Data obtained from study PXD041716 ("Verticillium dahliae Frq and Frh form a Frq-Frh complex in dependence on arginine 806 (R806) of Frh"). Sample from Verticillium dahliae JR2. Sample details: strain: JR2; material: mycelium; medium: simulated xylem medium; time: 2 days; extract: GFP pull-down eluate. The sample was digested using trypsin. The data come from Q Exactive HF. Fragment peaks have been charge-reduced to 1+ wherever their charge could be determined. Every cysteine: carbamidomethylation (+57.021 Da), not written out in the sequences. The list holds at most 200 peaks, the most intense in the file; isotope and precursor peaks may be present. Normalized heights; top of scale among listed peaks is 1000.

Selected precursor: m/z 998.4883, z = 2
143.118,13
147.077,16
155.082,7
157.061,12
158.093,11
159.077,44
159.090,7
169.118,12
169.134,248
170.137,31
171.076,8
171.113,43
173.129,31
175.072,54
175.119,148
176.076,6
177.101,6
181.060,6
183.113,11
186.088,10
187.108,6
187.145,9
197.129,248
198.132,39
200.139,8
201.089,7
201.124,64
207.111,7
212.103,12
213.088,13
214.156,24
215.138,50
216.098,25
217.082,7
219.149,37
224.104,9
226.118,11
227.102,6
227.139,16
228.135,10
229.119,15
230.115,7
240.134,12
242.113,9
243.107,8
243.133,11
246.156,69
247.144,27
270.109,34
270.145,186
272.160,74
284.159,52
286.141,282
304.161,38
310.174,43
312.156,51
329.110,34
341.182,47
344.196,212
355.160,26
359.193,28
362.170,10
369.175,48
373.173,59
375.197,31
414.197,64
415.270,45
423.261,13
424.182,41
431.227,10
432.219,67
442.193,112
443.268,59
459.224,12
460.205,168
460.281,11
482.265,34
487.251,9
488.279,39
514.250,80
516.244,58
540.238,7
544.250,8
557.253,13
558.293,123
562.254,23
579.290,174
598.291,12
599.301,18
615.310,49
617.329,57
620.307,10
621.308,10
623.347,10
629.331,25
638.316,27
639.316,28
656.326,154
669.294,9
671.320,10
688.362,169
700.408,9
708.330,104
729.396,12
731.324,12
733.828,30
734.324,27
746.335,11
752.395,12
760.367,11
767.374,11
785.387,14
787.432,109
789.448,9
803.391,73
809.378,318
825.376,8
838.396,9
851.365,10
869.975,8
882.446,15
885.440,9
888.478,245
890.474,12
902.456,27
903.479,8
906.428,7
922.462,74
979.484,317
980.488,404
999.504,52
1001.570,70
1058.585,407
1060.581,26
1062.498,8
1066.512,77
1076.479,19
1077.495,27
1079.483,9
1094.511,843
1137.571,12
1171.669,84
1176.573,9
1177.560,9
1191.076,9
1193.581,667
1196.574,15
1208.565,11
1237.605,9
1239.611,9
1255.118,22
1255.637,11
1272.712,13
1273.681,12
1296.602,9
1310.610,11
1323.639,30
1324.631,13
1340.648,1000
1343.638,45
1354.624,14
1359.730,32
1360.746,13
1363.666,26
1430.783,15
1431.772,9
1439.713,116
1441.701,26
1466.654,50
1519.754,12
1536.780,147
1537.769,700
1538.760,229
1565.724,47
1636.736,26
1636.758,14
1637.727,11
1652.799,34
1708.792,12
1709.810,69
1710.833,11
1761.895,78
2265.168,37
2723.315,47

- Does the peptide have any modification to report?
  No.

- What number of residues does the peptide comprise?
  18 residues.

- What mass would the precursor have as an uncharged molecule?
  That works out to 1994.962 Da: (m/z − 1.00728) × 2.

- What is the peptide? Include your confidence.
  1. SSLGDPVFVDGLTEFQER (almost certain)

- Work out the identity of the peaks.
  175.119 is y1 | 304.161 is y2 | 432.219 is y3 | 579.290 is y4 | 708.330 is y5 | 809.378 is y6 | 922.462 is y7 | 979.484 is y8 | 1094.511 is y9 | 1193.581 is y10 | 1340.648 is y11 | 1439.713 is y12 | 1536.780 is y13 | 175.072 is b2 | 460.205 is b5 | 557.253 is b6 | 656.326 is b7 | 803.391 is b8 | 902.456 is b9 | 158.093 is y1-17 | 1077.495 is y9-17 | 1519.754 is y13-17 | 760.367 is y13-17(2+) | 157.061 is b2-18 | 270.145 is b3-18 | 442.193 is b5-18 | 638.316 is b7-18 | 785.387 is b8-18 | 147.077 is a2 | 143.118 is internal LG-28 | 169.134 is internal PV-28 | 171.113 is internal LG | 173.129 is internal SL-28 | 183.113 is internal SL-18 | 187.145 is internal LT-28 | 197.129 is internal PV | 201.124 is internal SL | 213.088 is internal DP | 215.138 is internal LT | 219.149 is internal VF-28 | 247.144 is internal VF | 270.109 is internal GDP | 272.160 is internal GLT | 286.141 is internal LGD | 312.156 is internal DPV | 344.196 is internal PVF | 362.170 is internal FVD | 369.175 is internal GDPV | 373.173 is internal SLGD | 443.268 is internal PVFV | 459.224 is internal DPVF | 558.293 is internal PVFVD | 615.310 is internal PVFVDG | 170.137 is internal PV-28+i | 176.076 is b2+i | 198.132 is internal PV+i

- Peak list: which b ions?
  b2, b5, b6, b7, b8 and b9.

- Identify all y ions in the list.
  y1, y2, y3, y4, y5, y6, y7, y8, y9, y10, y11, y12 and y13.

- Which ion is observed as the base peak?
  m/z 1340.648 is y11: the last 11 residues (FVDGLTEFQER), charge 1+.

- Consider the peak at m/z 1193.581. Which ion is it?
  The signal at m/z 1193.581 is annotated y10: the last 10 residues (VDGLTEFQER), charge 1+.